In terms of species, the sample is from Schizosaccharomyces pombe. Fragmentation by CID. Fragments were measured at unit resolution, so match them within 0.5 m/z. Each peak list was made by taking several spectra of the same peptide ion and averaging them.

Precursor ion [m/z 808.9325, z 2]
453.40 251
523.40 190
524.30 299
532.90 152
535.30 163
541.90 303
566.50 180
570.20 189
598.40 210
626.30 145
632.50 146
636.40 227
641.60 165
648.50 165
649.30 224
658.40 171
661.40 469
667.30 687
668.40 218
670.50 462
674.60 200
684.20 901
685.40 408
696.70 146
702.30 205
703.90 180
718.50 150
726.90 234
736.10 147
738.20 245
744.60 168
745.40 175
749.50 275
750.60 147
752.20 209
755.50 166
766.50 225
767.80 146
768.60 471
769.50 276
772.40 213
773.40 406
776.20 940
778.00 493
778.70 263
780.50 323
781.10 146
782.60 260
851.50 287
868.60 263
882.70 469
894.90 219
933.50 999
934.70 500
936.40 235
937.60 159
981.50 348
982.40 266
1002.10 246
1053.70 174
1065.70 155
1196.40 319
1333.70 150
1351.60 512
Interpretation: QRHFDAILTMGSIK
Probability: 99%
Modifications: none
Calculated monoisotopic mass: 1615.8504 Da
Backbone bonds with an ion: 5 of 13
Source protein: Ribonucleoside-diphosphate reductase small chain (suc22, P36603)
Taxon: Schizosaccharomyces pombe
Fragment assignments:
  933.50 y9
  684.20 b5
  667.30 b5-NH3 or y12^2
  981.50 b8
  541.90 b9^2
  749.50 y7
  982.40 b8 isotope
  868.60 b7
  738.20 b6-NH3
  636.40 y6
  598.40 y11^2 or b10-H2O^2
  755.50 b6
  535.30 y5
  750.60 y7 isotope
  736.10 b13^2 or y13-H2O^2